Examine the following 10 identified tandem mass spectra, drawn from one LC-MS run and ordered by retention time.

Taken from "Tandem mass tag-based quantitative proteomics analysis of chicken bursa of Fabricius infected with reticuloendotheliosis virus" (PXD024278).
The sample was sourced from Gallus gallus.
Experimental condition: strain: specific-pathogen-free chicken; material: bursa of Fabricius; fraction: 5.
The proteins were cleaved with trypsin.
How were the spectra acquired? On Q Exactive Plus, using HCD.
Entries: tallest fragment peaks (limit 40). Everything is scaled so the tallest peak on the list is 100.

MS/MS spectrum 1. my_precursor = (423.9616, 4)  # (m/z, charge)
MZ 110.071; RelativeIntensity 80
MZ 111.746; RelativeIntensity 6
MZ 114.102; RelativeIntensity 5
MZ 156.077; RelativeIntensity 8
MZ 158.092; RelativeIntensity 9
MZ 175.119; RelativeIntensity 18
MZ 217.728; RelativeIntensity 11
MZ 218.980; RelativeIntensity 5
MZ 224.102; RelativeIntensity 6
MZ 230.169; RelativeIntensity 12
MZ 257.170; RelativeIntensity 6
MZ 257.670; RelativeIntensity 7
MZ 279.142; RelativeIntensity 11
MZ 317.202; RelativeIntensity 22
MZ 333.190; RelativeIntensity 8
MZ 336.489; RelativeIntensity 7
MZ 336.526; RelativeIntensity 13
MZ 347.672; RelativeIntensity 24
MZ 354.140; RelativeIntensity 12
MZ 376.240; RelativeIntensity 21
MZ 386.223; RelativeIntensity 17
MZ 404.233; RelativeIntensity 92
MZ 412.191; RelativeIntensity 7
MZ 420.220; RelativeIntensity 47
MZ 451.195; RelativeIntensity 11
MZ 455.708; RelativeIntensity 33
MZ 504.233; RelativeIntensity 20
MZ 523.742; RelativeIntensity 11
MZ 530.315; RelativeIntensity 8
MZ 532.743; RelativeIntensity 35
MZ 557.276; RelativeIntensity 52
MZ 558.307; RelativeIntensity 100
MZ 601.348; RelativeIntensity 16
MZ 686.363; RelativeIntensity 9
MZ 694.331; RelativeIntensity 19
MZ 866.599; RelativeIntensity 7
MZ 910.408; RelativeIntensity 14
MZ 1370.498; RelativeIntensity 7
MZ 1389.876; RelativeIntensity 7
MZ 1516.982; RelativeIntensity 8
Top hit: [+229.1629]-SSPGAGPSEHHSASR
How sure: very strong, 99%
Modifications: a TMT 6/10/11-plex tag on the N-terminus
Monoisotopic mass: 1691.8178 Da
Precursor mass error: -0.3 ppm
Source protein: [histone H3]-dimethyl-L-lysine(36) demethylase (KDM2A, A0A1D5NW01)
Protein's organism: Gallus gallus
Marked peaks: 110.071 (immonium H); 158.092 (y1-17); 175.119 (y1); 230.169 (whole tag); 279.142 (y5^2+); 317.202 (b1); 333.190 (y3); 336.489 (y9^3+); 347.672 (y6^2+); 354.140 (SEH internal); 376.240 (a2); 386.223 (b2-18); 404.233 (b2); 412.191 (y7^2+); 420.220 (y4); 451.195 (PSEH internal); 455.708 (y8^2+); 504.233 (y9^2+); 523.742 (y10-18^2+); 530.315 (a4); 532.743 (y10^2+); 557.276 (y5); 558.307 (b4); 686.363 (b6); 694.331 (y6); 910.408 (y8)

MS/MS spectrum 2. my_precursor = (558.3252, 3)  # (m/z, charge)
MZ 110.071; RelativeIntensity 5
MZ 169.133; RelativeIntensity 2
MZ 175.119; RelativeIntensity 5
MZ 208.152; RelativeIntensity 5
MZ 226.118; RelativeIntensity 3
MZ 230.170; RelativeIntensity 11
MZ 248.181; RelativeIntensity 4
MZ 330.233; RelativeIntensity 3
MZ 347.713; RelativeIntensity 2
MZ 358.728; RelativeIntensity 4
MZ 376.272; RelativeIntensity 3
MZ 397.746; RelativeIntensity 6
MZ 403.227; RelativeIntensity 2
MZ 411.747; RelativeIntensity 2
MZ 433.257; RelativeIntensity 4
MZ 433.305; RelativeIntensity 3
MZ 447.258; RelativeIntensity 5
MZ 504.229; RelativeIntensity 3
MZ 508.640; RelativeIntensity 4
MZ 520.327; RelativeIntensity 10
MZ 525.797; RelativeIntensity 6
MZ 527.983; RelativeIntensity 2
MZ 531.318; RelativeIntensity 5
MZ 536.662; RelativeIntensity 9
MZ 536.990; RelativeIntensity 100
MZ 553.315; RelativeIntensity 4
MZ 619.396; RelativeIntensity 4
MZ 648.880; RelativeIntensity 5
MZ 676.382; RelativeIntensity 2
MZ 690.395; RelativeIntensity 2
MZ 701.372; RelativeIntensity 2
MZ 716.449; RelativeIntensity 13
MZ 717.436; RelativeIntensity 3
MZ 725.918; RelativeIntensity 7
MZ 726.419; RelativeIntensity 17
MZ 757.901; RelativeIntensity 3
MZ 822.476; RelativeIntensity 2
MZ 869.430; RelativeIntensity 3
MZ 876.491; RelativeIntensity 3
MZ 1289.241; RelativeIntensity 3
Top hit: [+229.1629]-M[+15.9949]RPQQAPVSGK[+229.1629]
How sure: strong, 90%
Modifications: a TMT 6/10/11-plex tag on the N-terminus, oxidation on M1 and a TMT 6/10/11-plex tag on K11
Monoisotopic mass: 1671.9496 Da
Precursor mass error: +2.5 ppm
Source protein: Golgin subfamily A member 7 (GOLGA7, Q5ZLC9)
Protein's organism: Gallus gallus
Marked peaks: 230.170 (whole tag); 358.728 (y5^2+); 376.272 (y1); 520.327 (y3); 536.990 (p-64^3+); 619.396 (y4); 648.880 (y10^2+); 716.449 (y5); 822.476 (b5-64)

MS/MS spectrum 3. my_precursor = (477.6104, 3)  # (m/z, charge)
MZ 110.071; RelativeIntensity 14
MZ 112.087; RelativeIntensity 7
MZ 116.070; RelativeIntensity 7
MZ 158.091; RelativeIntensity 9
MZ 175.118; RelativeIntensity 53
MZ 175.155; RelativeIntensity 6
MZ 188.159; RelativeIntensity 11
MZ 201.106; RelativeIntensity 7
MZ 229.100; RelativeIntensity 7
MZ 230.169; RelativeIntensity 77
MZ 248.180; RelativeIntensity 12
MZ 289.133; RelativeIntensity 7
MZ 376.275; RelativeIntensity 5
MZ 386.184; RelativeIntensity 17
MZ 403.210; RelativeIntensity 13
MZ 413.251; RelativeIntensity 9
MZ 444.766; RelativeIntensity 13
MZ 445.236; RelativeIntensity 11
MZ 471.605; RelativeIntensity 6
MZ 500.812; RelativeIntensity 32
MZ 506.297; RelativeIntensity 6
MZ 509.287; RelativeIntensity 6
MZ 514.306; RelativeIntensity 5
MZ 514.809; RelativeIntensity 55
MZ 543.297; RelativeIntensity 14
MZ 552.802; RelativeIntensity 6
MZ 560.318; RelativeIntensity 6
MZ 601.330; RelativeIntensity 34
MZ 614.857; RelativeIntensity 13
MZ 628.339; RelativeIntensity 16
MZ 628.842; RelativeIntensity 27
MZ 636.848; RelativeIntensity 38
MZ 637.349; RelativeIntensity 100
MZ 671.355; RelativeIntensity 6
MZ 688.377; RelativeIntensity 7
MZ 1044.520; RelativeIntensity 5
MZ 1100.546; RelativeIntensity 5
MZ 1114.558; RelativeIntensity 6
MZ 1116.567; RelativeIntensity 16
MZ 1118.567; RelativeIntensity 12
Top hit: [+229.1629]-PSEQK[+229.1629]PMR
How sure: very strong, 99%
Modifications: a TMT 6/10/11-plex tag on the N-terminus and a TMT 6/10/11-plex tag on K5
Monoisotopic mass: 1429.8117 Da
Precursor mass error: -1.6 ppm
Source protein: WD repeat and HMG-box DNA-binding protein 1 (WDHD1, A0A1D5PDL4)
Protein's organism: Gallus gallus
Marked peaks: 112.087 (immonium R-17); 158.091 (y1-17); 175.118 (y1); 230.169 (whole tag); 289.133 (y2-17); 386.184 (y3-17); 403.210 (y3); 444.766 (y5^2+); 471.605 (p-18^3+); 506.297 (b5-17^2+); 509.287 (y6^2+); 514.809 (b5^2+); 543.297 (b3); 552.802 (y7^2+); 671.355 (b4)

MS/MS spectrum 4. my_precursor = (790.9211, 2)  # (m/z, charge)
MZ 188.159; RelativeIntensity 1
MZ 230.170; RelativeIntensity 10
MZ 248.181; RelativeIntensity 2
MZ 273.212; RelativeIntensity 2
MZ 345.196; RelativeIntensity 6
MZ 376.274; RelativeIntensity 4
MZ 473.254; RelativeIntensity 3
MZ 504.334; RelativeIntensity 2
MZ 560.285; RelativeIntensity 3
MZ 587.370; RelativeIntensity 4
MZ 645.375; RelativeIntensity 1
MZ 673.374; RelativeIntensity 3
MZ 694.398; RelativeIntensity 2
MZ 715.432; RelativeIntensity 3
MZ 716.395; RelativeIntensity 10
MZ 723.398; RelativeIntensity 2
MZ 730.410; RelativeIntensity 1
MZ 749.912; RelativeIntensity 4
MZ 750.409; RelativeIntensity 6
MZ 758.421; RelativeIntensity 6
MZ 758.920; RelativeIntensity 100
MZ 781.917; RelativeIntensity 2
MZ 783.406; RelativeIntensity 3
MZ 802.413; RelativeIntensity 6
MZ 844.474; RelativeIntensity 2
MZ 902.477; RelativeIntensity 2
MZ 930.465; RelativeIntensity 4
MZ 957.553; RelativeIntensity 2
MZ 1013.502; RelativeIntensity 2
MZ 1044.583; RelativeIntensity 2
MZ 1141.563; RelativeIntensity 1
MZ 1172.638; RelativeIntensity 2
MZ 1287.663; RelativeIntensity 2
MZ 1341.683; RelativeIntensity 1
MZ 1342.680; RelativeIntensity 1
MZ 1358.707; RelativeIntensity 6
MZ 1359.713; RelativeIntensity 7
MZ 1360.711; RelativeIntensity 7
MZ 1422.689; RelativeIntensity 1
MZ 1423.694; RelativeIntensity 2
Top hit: [+229.1629]-DQSLEQM[+15.9949]QK[+229.1629]
How sure: strong, 90%
Modifications: a TMT 6/10/11-plex tag on the N-terminus, oxidation on M7 and a TMT 6/10/11-plex tag on K9
Monoisotopic mass: 1579.8282 Da
Precursor mass error: -0.3 ppm
Marked peaks: 230.170 (whole tag); 345.196 (b1); 376.274 (y1); 473.254 (b2); 504.334 (y2); 560.285 (b3); 587.370 (y3-64); 645.375 (a4); 673.374 (b4); 715.432 (y4-64); 758.920 (p-64^2+); 781.917 (p-18^2+); 802.413 (b5); 844.474 (y5-64); 902.477 (a6); 930.465 (b6); 957.553 (y6-64); 1013.502 (b7-64); 1044.583 (y7-64); 1141.563 (b8-64); 1172.638 (y8-64)

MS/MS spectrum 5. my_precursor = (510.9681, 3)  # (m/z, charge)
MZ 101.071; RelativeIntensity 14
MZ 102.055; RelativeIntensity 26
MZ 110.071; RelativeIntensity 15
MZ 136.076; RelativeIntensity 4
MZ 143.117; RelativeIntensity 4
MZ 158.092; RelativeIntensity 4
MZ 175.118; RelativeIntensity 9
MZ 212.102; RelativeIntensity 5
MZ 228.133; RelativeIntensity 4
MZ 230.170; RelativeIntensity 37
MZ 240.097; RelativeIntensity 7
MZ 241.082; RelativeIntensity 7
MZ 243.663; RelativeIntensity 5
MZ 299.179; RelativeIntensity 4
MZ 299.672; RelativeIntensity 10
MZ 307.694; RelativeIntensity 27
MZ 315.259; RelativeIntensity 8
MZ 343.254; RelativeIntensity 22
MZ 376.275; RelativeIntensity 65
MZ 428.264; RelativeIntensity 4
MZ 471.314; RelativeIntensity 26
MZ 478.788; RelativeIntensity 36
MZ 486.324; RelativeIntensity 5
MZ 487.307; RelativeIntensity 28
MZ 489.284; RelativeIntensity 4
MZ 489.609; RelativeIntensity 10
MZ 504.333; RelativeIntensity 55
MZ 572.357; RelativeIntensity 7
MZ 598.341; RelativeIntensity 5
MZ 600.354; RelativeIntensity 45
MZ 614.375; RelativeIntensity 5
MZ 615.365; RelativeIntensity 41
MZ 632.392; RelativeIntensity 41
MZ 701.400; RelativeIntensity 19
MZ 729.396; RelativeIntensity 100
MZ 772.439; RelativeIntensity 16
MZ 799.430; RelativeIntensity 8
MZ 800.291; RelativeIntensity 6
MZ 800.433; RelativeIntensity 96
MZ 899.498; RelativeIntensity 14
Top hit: [+229.1629]-LQEEAVQQK[+229.1629]
How sure: very strong, 99%
Modifications: a TMT 6/10/11-plex tag on the N-terminus and a TMT 6/10/11-plex tag on K9
Monoisotopic mass: 1529.8819 Da
Precursor mass error: +0.4 ppm
Source protein: Peter pan homolog (LOC107051197, A0A8V0X785)
Protein's organism: Gallus gallus
Marked peaks: 101.071 (immonium Q); 102.055 (immonium E); 228.133 (VQ internal); 230.170 (whole tag); 315.259 (a1); 343.254 (b1); 376.275 (y1); 471.314 (b2); 486.324 (y2-18); 487.307 (y2-17); 504.333 (y2); 572.357 (a3); 600.354 (b3); 615.365 (y3-17); 632.392 (y3); 701.400 (a4); 729.396 (b4); 772.439 (a5); 800.433 (b5); 899.498 (b6)

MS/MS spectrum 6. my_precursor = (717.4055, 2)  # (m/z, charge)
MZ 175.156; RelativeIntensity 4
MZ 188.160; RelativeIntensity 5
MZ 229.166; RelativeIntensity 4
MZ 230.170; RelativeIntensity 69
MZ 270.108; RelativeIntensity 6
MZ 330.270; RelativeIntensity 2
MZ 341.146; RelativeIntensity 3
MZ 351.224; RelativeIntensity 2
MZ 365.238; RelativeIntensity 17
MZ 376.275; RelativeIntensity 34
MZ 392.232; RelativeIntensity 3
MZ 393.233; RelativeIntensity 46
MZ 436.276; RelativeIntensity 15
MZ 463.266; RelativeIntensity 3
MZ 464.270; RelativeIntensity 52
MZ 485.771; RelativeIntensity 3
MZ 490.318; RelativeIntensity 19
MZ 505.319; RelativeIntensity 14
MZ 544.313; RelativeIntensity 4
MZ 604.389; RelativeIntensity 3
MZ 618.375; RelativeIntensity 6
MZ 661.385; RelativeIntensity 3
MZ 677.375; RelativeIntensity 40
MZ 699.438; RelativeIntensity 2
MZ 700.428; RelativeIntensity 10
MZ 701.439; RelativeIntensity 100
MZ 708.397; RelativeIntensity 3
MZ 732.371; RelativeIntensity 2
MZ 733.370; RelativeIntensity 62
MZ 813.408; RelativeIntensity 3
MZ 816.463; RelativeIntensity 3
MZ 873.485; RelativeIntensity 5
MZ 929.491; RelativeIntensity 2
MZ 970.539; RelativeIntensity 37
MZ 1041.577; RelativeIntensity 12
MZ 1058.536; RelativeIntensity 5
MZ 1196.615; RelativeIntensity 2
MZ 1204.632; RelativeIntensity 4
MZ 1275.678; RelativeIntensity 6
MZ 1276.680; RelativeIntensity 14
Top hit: [+229.1629]-YAPGDPVEK[+229.1629]
How sure: very strong, 99%
Modifications: a TMT 6/10/11-plex tag on the N-terminus and a TMT 6/10/11-plex tag on K9
Monoisotopic mass: 1432.7968 Da
Precursor mass error: -0.2 ppm
Source protein: RNA cytidine acetyltransferase (NAT10, A0A8V1A820)
Protein's organism: Gallus gallus
Marked peaks: 230.170 (whole tag); 270.108 (PGD internal); 341.146 (APGD internal); 351.224 (y4^2+); 365.238 (a1); 376.275 (y1); 393.233 (b1); 436.276 (a2); 464.270 (b2); 485.771 (y7^2+); 505.319 (y2); 604.389 (y3); 701.439 (y4); 708.397 (p-18^2+); 733.370 (b5); 816.463 (y5); 873.485 (y6); 929.491 (b7); 970.539 (y7); 1041.577 (y8); 1058.536 (b8)

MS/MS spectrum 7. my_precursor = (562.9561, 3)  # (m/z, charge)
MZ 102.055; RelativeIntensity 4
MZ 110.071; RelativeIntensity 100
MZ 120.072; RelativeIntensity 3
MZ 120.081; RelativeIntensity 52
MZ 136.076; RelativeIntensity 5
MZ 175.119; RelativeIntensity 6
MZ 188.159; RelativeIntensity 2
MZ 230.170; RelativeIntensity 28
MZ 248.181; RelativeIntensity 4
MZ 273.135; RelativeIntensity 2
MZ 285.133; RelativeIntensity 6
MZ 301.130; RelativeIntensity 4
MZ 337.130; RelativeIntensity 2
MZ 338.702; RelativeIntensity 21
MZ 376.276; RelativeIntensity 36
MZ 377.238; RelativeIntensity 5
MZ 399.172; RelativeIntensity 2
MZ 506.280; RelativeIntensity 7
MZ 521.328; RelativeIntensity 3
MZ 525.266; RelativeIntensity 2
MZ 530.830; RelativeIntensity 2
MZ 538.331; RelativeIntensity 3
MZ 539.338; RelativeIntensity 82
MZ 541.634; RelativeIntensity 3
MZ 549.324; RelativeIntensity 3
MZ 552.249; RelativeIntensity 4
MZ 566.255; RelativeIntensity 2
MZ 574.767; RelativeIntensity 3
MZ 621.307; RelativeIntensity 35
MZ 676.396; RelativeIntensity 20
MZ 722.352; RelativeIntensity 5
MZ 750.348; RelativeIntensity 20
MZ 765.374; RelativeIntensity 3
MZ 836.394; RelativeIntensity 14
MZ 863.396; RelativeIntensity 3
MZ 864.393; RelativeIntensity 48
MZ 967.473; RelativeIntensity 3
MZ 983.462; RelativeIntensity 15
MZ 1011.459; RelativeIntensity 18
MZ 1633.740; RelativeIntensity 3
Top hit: [+229.1629]-FEDENFHYK[+229.1629]
How sure: very strong, 99%
Modifications: a TMT 6/10/11-plex tag on the N-terminus and a TMT 6/10/11-plex tag on K9
Monoisotopic mass: 1685.8455 Da
Precursor mass error: +0.6 ppm
Source protein: Peptidyl-prolyl cis-trans isomerase D (PPID, E1BXG9)
Protein's organism: Gallus gallus
Marked peaks: 102.055 (immonium E); 110.071 (immonium H); 120.081 (immonium F); 136.076 (immonium Y); 230.170 (whole tag); 273.135 (HY-28 internal); 285.133 (FH internal); 301.130 (HY internal); 338.702 (y3^2+); 376.276 (y1); 377.238 (b1); 506.280 (b2); 521.328 (y2-18); 525.266 (y6-17^2+); 539.338 (y2); 566.255 (b7-17^2+); 574.767 (b7^2+); 621.307 (b3); 676.396 (y3); 722.352 (a4); 750.348 (b4); 836.394 (a5); 864.393 (b5); 983.462 (a6); 1011.459 (b6)

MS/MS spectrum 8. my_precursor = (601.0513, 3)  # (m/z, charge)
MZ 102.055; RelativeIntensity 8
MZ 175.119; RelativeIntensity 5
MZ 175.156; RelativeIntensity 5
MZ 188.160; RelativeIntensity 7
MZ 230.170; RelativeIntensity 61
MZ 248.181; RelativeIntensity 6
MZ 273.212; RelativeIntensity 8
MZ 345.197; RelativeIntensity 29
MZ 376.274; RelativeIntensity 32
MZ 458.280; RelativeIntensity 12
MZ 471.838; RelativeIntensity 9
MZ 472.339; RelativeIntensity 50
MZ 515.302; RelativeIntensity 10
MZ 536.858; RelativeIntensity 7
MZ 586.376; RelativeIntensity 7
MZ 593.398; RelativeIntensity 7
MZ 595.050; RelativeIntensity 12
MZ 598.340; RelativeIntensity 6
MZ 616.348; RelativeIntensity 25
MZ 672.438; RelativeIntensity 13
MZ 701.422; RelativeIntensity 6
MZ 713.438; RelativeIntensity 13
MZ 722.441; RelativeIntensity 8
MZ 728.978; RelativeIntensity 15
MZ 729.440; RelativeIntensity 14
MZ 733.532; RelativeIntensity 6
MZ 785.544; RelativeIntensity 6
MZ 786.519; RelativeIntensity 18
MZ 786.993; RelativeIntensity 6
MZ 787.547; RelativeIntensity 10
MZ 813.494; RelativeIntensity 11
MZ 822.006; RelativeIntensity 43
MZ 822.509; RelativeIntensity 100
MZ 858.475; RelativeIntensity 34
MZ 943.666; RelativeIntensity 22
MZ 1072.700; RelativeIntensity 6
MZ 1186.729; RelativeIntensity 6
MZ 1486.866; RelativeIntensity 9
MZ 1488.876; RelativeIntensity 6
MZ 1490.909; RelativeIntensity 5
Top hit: [+229.1629]-DLGTIEPLK[+229.1629]K[+229.1629]
How sure: very strong, 99%
Modifications: a TMT 6/10/11-plex tag on the N-terminus, a TMT 6/10/11-plex tag on K9 and a TMT 6/10/11-plex tag on K10
Monoisotopic mass: 1800.1329 Da
Precursor mass error: -0.5 ppm
Source protein: Acidic leucine-rich nuclear phosphoprotein 32 family member (ANP32A, A0A8V0Z1K7)
Protein's organism: Gallus gallus
Marked peaks: 102.055 (immonium E); 230.170 (whole tag); 345.197 (b1); 376.274 (y1); 458.280 (b2); 472.339 (y4^2+); 515.302 (b3); 536.858 (y5^2+); 593.398 (y6^2+); 595.050 (p-18^3+); 598.340 (b4-18); 616.348 (b4); 672.438 (y8^2+); 713.438 (b9^2+); 728.978 (y9^2+); 729.440 (b5); 733.532 (y2); 858.475 (b6); 943.666 (y4); 1072.700 (y5)

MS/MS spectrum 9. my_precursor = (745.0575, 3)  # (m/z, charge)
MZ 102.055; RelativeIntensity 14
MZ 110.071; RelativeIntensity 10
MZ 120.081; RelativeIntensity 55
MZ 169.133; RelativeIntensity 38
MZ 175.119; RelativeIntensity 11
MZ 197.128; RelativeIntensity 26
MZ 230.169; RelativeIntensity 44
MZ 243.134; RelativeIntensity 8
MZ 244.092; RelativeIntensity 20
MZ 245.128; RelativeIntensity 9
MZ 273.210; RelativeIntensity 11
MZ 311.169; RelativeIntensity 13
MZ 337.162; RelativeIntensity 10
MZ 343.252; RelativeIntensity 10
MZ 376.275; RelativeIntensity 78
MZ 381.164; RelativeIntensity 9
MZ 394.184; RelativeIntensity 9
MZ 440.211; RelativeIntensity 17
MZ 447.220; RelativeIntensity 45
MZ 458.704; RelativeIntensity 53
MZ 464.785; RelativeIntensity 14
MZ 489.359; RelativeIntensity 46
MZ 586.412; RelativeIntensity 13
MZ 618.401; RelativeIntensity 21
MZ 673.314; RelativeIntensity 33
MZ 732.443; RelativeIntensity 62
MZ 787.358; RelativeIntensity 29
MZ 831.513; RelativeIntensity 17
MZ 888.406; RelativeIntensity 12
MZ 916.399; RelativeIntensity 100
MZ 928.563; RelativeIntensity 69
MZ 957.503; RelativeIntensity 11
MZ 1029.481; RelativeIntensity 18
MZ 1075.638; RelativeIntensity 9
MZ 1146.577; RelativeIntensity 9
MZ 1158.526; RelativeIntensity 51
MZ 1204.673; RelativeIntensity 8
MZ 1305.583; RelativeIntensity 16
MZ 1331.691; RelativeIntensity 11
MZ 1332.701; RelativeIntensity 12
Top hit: [+229.1629]-GC[+57.0215]PENEIEFPVNEIK[+229.1629]
How sure: very strong, 99%
Modifications: a TMT 6/10/11-plex tag on the N-terminus, carbamidomethylation on C2 and a TMT 6/10/11-plex tag on K15
Monoisotopic mass: 2232.1502 Da
Precursor mass error: +0.2 ppm
Marked peaks: 102.055 (immonium E); 120.081 (immonium F); 169.133 (PV-28 internal); 197.128 (PV internal); 230.169 (whole tag); 243.134 (EI internal); 244.092 (EN internal); 245.128 (FP internal); 311.169 (PVN internal); 376.275 (y1); 440.211 (PVNE internal); 447.220 (b2); 464.785 (y6^2+); 489.359 (y2); 618.401 (y3); 673.314 (b4); 732.443 (y4); 787.358 (b5); 831.513 (y5); 888.406 (a6); 916.399 (b6); 928.563 (y6); 1029.481 (b7); 1075.638 (y7); 1158.526 (b8); 1204.673 (y8); 1305.583 (b9)

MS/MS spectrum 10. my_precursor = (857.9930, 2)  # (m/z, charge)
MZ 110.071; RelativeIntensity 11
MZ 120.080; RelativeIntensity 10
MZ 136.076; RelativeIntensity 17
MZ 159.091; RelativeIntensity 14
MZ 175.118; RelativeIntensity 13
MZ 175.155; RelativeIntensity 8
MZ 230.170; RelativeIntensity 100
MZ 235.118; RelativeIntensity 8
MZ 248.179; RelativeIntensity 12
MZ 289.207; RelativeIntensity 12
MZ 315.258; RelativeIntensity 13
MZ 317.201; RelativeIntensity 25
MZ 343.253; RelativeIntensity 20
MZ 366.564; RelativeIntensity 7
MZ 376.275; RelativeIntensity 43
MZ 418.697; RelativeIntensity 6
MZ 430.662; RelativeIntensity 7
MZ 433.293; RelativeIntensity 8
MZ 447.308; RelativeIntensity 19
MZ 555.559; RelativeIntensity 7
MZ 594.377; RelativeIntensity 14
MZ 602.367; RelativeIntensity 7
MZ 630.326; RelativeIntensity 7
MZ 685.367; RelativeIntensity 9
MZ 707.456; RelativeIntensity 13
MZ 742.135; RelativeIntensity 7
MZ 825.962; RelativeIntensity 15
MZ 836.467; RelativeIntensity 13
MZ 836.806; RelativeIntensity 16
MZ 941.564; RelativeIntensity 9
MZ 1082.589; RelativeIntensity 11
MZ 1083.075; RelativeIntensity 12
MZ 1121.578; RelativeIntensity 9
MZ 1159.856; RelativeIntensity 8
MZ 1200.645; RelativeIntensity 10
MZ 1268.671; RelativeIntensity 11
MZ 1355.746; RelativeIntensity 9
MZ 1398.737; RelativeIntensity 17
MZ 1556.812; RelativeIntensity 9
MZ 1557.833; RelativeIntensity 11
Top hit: [+229.1629]-SPTSTASFIFAK[+229.1629]
How sure: very strong, 99%
Modifications: a TMT 6/10/11-plex tag on the N-terminus and a TMT 6/10/11-plex tag on K12
Monoisotopic mass: 1713.9707 Da
Precursor mass error: +0.4 ppm
Source protein: NHS like 3 (KIAA1522, A0A8V0Z2N9)
Protein's organism: Gallus gallus
Marked peaks: 120.080 (immonium F); 230.170 (whole tag); 289.207 (a1); 317.201 (b1); 376.275 (y1); 447.308 (y2); 594.377 (y3); 685.367 (b5-18); 707.456 (y4); 941.564 (y6); 1121.578 (b9); 1268.671 (b10)